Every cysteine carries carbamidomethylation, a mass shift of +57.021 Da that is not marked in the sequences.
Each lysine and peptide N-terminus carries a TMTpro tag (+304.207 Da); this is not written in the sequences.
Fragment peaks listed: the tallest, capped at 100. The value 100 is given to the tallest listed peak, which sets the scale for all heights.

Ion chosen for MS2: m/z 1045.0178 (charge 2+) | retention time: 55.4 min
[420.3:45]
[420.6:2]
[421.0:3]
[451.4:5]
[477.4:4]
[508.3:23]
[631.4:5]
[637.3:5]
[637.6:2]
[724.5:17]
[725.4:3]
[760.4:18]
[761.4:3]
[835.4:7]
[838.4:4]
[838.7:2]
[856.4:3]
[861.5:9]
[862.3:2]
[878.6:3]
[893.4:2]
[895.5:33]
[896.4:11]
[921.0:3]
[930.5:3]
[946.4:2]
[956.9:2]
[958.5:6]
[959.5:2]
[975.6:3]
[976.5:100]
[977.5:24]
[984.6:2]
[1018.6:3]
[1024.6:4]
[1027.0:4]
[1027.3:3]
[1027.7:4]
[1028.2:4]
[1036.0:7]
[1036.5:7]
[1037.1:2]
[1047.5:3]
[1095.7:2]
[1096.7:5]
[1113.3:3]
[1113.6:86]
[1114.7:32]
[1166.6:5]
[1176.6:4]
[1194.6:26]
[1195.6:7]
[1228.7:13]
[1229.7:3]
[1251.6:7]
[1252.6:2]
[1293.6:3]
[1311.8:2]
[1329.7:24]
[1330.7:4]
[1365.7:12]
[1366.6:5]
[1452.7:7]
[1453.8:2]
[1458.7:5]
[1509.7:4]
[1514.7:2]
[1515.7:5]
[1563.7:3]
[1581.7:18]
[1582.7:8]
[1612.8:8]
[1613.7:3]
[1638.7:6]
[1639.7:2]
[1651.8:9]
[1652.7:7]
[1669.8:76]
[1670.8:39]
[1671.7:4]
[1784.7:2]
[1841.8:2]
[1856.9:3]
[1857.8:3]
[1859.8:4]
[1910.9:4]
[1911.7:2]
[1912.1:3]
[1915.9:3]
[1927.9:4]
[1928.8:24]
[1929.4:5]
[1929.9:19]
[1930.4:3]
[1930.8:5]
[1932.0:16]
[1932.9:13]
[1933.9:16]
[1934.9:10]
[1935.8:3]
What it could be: {"DGPGETDAFGNSEGK": 0.99}
Calculated monoisotopic mass: 2088.0257 Da
Intensity explained: 77%
Backbone bonds with an ion: 14 of 14
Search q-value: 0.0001
Protein: Glutaminase kidney isoform, mitochondrial (GLS, O94925)
Species: Homo sapiens
Observed mass: 2088.021 Da
What each peak is: 976.5 (b_7), 1113.6 (y_8), 1669.8 (y_14), 420.3 (b_1), 1670.8 (y_14 iso1), 895.5 (y_6), 1114.7 (y_8 iso1), 1194.6 (b_9), 1329.7 (y_10), 977.5 (b_7 iso1), 508.3 (y_2), 1581.7 (b_13), 760.4 (b_5), 724.5 (y_4), 1228.7 (y_9), 1365.7 (b_11), 896.4 (y_6 iso1), 1651.8 (y_14-H2O), 861.5 (b_6), 1612.8 (y_13), 1582.7 (b_13 iso1), 1036.0 (prec-H2O^2), 1452.7 (b_12), 1251.6 (b_10), 1195.6 (b_9 iso1), 1638.7 (b_14), 958.5 (b_7-H2O), 451.4 (y_1), 631.4 (b_4), 1096.7 (y_8-NH3), 1515.7 (y_12), 1366.6 (b_11 iso1), 1458.7 (y_11), 1166.6 (a_9), 637.3 (y_3), 1176.6 (b_9-H2O), 1024.6 (y_7-H2O), 477.4 (b_2), 1330.7 (y_10 iso1), 838.4 (y_5), 1563.7 (b_13-H2O), 761.4 (b_5 iso1), 1047.5 (b_8), 1613.7 (y_13 iso1), 878.6 (y_6-NH3), 725.4 (y_4 iso1), 1229.7 (y_9 iso1), 1639.7 (b_14 iso1), 959.5 (b_7-H2O iso1), 1453.8 (b_12 iso1), 1252.6 (b_10 iso1), 862.3 (b_6 iso1), 1095.7 (y_8-H2O), 1311.8 (y_10-H2O)

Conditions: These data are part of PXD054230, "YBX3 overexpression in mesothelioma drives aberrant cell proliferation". Origin (species): Homo sapiens. The study examines changes in RNA-binding proteins in malignant pleural mesothelioma using orthogonal organic phase separation (OOPS). Interfaces (RNA-bound proteins) and inputs (total proteome) of three patient-derived mesothelioma cell lines and healthy primary control cells grown under standard conditions were TMT-multiplexed and analysed, with each deposited result covering all cell lines. Digestion: trypsin. Recorded with CID fragmentation (instrument: Orbitrap Fusion Lumos). Expect fragment mass errors of up to 0.5 m/z.